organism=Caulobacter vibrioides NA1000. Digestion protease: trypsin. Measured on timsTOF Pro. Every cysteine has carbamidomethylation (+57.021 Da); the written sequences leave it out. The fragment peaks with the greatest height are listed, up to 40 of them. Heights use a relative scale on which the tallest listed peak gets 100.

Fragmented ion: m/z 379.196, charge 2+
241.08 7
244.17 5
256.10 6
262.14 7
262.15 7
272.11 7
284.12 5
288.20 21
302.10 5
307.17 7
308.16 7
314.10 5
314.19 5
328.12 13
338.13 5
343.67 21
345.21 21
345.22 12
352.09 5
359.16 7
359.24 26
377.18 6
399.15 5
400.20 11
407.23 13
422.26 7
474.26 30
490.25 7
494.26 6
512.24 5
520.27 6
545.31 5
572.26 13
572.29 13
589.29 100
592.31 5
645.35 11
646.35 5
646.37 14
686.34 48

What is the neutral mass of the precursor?
Computed: 756.377 Da. Method: (m/z − 1.00728) × 2.

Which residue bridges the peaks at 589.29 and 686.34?
The spacing comes out at 97.05. That corresponds to proline (P), residue mass 97.05.

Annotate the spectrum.
288.20 y2; 359.24 y3; 474.26 y4; 589.29 y5; 686.34 y6; 343.67 y6 2+; 284.12 b3; 399.15 b4; 572.26 y5-NH3; 302.10 internal-DDA; 512.24 internal-PDDAI

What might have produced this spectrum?
APDDAIR
Assignment confidence: firm